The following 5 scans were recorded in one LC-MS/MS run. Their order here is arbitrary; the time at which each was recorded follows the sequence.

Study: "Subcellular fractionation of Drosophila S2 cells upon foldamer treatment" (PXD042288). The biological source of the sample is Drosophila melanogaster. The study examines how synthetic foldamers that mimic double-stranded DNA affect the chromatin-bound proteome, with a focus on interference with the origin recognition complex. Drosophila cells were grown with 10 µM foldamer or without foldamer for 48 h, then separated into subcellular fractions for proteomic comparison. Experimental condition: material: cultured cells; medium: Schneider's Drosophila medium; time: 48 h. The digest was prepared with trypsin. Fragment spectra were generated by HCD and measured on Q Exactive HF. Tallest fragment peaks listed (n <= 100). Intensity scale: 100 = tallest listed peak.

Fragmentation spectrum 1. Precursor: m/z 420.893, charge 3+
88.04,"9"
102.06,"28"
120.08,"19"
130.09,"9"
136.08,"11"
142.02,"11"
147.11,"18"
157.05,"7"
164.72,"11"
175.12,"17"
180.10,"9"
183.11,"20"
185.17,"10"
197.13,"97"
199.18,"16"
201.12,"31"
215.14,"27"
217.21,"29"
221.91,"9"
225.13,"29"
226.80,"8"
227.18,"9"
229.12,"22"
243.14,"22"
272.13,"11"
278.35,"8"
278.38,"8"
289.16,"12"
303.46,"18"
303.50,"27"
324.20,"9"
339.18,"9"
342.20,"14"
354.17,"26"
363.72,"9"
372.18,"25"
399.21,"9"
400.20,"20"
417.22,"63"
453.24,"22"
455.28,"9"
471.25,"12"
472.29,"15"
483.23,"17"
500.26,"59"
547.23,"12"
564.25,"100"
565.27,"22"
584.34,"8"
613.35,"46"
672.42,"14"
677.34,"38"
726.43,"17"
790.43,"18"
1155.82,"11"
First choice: ELEVLLM[Oxidation]QNR
Confidence: almost certain, 99%
Peak assignments: y4 = 564.25; y3 = 417.22; y4-CH4SO = 500.26; y5-CH4SO = 613.35; y5 = 677.34; int(EV-CO) = 201.12; b2-H2O = 225.13; a1 = 102.06; a2 = 215.14; b3-H2O = 354.17; b3 = 372.18; b2 = 243.14; int(EV) = 229.12; b4-H2O = 453.24; y3-NH3 = 400.20; y6 = 790.43; y6-CH4SO = 726.43; y1 = 175.12; int(LL-CO) = 199.18; int(LEV) = 342.20; y2 = 289.16; y4-NH3 = 547.23; b4 = 471.25; y2-NH3 = 272.13; int(LL) = 227.18; y5^2+ = 339.18; y3-H2O = 399.21; b5 = 584.34
RT: 45.8 min

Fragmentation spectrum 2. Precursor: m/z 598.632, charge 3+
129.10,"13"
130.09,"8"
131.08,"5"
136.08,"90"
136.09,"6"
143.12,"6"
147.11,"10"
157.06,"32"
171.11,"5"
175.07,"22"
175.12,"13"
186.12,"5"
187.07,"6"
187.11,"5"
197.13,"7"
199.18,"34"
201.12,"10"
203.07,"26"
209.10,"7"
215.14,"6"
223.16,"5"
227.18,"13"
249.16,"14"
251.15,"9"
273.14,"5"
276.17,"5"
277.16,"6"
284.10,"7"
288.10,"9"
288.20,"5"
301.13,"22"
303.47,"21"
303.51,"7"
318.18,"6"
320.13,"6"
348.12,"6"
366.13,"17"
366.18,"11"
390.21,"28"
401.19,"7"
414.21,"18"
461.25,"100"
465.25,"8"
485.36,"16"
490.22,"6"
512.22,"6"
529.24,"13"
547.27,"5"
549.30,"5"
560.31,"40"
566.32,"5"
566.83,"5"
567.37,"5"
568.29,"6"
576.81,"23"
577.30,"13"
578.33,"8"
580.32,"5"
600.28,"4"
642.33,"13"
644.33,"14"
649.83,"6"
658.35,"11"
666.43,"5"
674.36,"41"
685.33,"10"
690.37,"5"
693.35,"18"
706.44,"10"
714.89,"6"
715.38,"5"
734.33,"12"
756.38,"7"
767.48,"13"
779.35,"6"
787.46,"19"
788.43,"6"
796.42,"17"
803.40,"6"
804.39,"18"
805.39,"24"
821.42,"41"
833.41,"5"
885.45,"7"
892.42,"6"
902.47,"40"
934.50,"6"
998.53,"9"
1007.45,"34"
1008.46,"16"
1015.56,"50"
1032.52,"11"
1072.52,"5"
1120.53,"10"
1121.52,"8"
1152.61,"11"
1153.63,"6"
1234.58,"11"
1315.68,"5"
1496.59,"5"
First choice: SDYLYHLDINVANTR
Confidence: almost certain, 99%
Peak assignments: y4 = 461.25; Y immonium = 136.08; y9 = 1015.56; y6 = 674.36; y8 = 902.47; y5 = 560.31; b8 = 1007.45; y3 = 390.21; b2 = 203.07; y10^2+ = 576.81; a2 = 175.07; int(YH) = 301.13; y7 = 787.46; int(LYH) = 414.21; y13^2+ = 796.42; b3 = 366.13; y1 = 175.12; int(YHLD) = 529.24; b10 = 1234.58; int(HLD) = 366.18; y11^2+ = 658.35; y10 = 1152.61; b9 = 1120.53; y9-NH3 = 998.53; int(HL) = 251.15; y8-NH3 = 885.45; b7 = 892.42; b6 = 779.35; b3-H2O = 348.12; y12^2+ = 714.89; y11-NH3^2+ = 649.83; int(VA-CO) = 143.12; y10-NH3^2+ = 568.29; int(HL-CO) = 223.16; int(VA) = 171.11; y2 = 276.17; int(YH-CO) = 273.14; y11 = 1315.68
RT: 50.8 min

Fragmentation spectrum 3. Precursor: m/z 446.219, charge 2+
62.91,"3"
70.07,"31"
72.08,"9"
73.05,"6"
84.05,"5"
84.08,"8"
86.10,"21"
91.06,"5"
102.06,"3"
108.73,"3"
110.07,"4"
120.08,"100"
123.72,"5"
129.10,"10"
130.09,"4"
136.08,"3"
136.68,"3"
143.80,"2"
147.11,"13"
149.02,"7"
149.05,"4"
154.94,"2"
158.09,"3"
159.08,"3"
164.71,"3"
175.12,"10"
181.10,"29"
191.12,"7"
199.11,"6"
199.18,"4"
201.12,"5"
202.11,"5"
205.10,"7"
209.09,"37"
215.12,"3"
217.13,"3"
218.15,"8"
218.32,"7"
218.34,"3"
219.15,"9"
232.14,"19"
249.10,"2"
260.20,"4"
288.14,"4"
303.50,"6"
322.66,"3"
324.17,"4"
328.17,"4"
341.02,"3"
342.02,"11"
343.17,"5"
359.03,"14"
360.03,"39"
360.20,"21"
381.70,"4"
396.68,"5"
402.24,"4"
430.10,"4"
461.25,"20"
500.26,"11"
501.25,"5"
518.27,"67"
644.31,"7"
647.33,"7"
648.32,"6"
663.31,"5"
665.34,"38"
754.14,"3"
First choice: EPFGTQGR
Confidence: almost certain, 99%
Peak assignments: F immonium = 120.08; y5 = 518.27; y6 = 665.34; b2-H2O = 209.09; P immonium = 70.07; y3 = 360.20; y4 = 461.25; y2 = 232.14; y5-H2O = 500.26; y1 = 175.12; y6-H2O = 647.33; int(FG) = 205.10; a2 = 199.11; y3-NH3 = 343.17; y5-NH3 = 501.25; E-H2O immonium = 84.05; y6-H2O^2+ = 324.17; y7^2+ = 381.70; int(GT) = 159.08; y2-NH3 = 215.12; a1 = 102.06; y1-NH3 = 158.09
RT: 26.8 min

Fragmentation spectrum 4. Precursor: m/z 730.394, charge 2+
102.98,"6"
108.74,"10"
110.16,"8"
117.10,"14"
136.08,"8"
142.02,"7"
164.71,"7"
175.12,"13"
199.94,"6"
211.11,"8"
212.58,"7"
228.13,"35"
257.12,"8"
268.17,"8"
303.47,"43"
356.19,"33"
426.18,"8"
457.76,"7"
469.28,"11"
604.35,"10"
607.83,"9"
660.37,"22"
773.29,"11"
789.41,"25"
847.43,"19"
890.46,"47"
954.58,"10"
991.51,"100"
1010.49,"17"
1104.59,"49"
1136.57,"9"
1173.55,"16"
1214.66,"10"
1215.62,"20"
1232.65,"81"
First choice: VQQLTTESALVDR
Confidence: almost certain, 99%
Peak assignments: y9 = 991.51; y11 = 1232.65; y10 = 1104.59; y8 = 890.46; b2 = 228.13; b3 = 356.19; y7 = 789.41; y6 = 660.37; y11-NH3 = 1215.62; y1 = 175.12; b4 = 469.28; y11-H2O^2+ = 607.83; b2-NH3 = 211.11; int(QQ) = 257.12
RT: 40.5 min

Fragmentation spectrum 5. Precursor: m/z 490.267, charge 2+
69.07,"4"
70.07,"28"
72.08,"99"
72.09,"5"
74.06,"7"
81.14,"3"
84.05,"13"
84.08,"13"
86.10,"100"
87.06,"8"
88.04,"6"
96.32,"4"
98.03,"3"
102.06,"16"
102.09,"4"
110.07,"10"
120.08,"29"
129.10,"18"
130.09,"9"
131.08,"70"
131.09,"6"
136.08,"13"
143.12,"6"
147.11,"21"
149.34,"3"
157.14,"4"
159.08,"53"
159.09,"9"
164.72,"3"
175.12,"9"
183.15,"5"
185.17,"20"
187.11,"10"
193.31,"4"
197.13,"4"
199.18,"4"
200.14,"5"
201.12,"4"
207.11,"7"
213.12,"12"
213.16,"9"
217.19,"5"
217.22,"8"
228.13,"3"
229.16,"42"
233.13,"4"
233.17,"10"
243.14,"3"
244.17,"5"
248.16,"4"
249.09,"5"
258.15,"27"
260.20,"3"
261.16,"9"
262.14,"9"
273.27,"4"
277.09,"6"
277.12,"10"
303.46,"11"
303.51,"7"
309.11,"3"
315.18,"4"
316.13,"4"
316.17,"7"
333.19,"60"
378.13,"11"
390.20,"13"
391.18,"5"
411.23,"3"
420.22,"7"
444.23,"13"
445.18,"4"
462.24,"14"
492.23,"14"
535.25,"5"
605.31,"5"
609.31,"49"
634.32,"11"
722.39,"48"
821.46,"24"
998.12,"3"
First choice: SAVLFEWK
Confidence: almost certain, 99%
Peak assignments: L/I immonium = 86.10; V immonium = 72.08; a2 = 131.08; y2 = 333.19; b2 = 159.08; y4 = 609.31; y5 = 722.39; F immonium = 120.08; b3 = 258.15; y6 = 821.46; y1 = 147.11; int(VL-CO) = 185.17; y1-H2O = 129.10; E immonium = 102.06; y3 = 462.24; int(LFE) = 390.20; E-H2O immonium = 84.05; K-NH3 immonium = 84.08; y3-H2O = 444.23; int(FE) = 277.12; int(LF-CO) = 233.17; W immonium = 159.09; int(LF) = 261.16; y1-NH3 = 130.09; int(VL) = 213.16; y2-NH3 = 316.17; y2-H2O = 315.18; int(EW) = 316.13
RT: 51.9 min